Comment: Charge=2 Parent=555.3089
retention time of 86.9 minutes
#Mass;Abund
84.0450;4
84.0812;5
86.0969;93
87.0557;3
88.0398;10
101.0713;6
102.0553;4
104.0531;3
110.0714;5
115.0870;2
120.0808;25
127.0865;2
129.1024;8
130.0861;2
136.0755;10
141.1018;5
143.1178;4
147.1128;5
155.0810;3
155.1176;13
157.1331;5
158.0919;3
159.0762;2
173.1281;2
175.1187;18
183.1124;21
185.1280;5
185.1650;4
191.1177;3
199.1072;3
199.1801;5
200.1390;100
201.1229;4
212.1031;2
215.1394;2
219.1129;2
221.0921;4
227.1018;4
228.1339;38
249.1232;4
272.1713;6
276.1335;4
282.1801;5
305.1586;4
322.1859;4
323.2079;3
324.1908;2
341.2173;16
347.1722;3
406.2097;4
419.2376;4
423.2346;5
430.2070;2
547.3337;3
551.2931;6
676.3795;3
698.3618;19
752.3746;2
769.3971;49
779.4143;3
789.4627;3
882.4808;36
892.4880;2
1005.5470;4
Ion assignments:
y1 +R	175.1187
y2 +F	322.1859
y3 +T	423.2346
y4 +Q	551.2931
y5 +F	698.3618
y6 +A	769.3971
y7 +I	882.4808
b2 +NL	228.1339
b3 +I	341.2173
y1-NH3	158.0919
y2-NH3	305.1586
y3-NH3	406.2097
y6-NH3	752.3746
b3-H2O	323.2079
b3-NH3	324.1908
a1	87.0557
a2	200.1390
int IA-CO	157.1331
int IA	185.1280
int AF-CO	191.1177
int AF	219.1129
int TF	249.1232
int FQ	276.1335
int AFQ	347.1722
immonium Q-NH3	84.0450
immonium L/I	86.0969
immonium Q	101.0713
immonium F	120.0808
Proposed peptide: NLIAFQTFR
Confidence in the match: firm
Elemental formula: C52H80N14O13
Bond coverage: 7 of 8
Precursor neutral mass: 1108.603 Da
Order not shown by the fragments: N1-L2

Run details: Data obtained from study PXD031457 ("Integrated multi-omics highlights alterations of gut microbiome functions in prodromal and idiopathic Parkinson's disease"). Sample conditions: organism: human gut metagenome; material: feces. The proteins were cleaved with trypsin. Mass spectrometer used: Q Exactive HF.